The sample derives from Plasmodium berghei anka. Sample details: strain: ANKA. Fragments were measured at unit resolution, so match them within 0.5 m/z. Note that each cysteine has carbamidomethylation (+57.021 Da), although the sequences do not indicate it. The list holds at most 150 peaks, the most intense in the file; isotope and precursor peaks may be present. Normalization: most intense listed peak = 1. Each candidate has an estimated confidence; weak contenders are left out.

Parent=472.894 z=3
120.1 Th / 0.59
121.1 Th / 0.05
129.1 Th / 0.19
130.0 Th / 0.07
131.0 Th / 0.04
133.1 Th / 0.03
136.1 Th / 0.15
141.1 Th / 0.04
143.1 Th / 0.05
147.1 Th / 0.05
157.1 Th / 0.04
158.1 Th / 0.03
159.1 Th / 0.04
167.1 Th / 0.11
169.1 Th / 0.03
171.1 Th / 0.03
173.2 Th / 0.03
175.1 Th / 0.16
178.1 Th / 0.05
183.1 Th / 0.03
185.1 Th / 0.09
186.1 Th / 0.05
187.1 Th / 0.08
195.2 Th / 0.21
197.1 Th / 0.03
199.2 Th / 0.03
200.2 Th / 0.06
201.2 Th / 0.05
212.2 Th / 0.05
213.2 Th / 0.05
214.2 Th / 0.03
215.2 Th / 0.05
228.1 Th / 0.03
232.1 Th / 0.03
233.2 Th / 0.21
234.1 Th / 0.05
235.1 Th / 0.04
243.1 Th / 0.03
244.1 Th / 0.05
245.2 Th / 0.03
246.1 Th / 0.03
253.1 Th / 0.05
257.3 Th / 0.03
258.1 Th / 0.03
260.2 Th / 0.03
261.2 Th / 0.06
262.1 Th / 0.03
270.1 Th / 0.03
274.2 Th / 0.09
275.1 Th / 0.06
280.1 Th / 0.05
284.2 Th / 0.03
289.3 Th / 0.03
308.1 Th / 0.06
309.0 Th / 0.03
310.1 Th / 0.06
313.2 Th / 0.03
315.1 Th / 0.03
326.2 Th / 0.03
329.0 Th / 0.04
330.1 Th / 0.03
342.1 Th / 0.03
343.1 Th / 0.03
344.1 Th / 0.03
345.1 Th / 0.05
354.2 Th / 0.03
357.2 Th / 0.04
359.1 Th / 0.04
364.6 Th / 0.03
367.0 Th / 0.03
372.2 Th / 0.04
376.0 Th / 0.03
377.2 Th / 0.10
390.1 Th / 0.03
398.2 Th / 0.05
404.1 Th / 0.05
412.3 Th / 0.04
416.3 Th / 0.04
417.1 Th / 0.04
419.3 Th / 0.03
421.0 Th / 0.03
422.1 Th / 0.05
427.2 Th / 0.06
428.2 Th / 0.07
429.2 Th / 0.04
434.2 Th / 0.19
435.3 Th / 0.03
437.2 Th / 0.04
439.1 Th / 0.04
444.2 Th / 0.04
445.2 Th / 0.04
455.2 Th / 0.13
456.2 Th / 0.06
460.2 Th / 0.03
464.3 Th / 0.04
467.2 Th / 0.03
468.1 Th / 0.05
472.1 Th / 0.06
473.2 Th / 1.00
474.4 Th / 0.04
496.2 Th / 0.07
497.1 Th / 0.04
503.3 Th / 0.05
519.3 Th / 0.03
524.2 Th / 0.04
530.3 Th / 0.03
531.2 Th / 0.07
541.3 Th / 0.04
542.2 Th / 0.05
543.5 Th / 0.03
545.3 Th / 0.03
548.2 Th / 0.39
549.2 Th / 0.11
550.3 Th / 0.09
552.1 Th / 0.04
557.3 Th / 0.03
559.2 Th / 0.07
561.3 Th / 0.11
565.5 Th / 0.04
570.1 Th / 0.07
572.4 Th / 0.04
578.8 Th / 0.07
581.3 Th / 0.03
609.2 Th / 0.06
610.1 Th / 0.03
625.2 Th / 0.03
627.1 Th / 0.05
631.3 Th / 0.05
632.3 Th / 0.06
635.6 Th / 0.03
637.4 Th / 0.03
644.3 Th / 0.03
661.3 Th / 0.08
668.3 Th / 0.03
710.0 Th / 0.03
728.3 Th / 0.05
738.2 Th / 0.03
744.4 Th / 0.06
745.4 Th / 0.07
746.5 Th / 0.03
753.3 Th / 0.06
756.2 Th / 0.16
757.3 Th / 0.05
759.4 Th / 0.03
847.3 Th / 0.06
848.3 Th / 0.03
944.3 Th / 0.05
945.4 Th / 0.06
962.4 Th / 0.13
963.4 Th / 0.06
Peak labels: y1 = 175.1 | y2 = 274.2 | y3 = 434.2 | y4 = 548.2 | y5 = 661.3 | y7 = 847.3 | y8 = 962.4 | y10++ = 578.8 | b2 = 261.2 | b4 = 455.2 | b7 = 756.2 | y4-NH3 = 531.2 | y8-NH3 = 945.4 | a2 = 233.2 | immonium F = 120.1 | y4 M+1 = 549.2 | b7 M+1 = 757.3 | y7 M+1 = 848.3 | y8 M+1 = 963.4
Peptide matches:
1. FIGHN(deam)GEINCVR (very strong)
Modified residues: deamidation on N5; Molecular formula: C60H93N19O19S; Calculated mass: 1415.6616 Da; Share of listed intensity explained: 28%; Backbone bonds with an ion: 8 of 11; Stretches of unproven order: F1-I2, G3-H4, G6-E7